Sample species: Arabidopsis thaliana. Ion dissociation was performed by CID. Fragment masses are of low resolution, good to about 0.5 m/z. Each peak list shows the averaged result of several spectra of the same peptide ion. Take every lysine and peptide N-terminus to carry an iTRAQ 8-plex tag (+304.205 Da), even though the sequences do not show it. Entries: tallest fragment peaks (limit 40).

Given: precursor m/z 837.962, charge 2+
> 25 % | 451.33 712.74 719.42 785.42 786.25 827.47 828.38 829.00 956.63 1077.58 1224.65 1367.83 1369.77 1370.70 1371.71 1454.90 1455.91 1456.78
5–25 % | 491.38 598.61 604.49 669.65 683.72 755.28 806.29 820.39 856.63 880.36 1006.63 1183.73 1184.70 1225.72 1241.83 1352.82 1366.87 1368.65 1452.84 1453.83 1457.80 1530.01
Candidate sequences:
1. GELDDTAAFK 99%
Modifications: only the fixed ones
Elemental formula: C60[13C]14H119N17[15N]2O24
Monoisotopic mass: 1673.9086 Da
Share of listed intensity explained: 30%
Residues whose order the peaks leave open: G1-E2, D5-A7
Peak annotations: 451.33: y1; 491.38: b2; 598.61: y2; 604.49: b3; 669.65: y3; 719.42: b4; 829.00: precursor-18(2+); 956.63: y6; 1006.63: b7; 1077.58: b8; 1184.70: y8; 1224.65: b9; 1225.72: b9+i